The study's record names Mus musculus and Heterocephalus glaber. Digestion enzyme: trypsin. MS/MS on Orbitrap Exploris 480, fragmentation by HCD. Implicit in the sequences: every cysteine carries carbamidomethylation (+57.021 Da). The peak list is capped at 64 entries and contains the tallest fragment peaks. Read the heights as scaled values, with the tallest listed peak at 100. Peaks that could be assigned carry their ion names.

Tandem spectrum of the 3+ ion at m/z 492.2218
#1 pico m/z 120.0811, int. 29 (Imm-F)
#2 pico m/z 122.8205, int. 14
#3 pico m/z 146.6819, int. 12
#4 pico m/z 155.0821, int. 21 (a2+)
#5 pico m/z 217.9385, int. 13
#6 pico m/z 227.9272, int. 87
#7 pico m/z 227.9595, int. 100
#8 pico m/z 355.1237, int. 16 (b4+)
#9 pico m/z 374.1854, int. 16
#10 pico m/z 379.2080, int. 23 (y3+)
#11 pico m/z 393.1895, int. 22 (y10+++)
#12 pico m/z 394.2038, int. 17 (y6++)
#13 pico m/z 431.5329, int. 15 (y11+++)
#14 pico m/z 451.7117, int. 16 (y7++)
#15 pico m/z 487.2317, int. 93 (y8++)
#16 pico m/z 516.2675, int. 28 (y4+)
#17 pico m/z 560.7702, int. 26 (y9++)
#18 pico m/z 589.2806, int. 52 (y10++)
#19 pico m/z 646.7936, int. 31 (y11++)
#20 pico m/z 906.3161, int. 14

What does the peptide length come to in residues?
Residue count: 13.

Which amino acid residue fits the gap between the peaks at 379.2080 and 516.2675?
Delta = 137.0595; match: histidine (H) (residue mass 137.0589).

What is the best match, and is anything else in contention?
* (pyro)-QADGFADRDHFGR (0.99)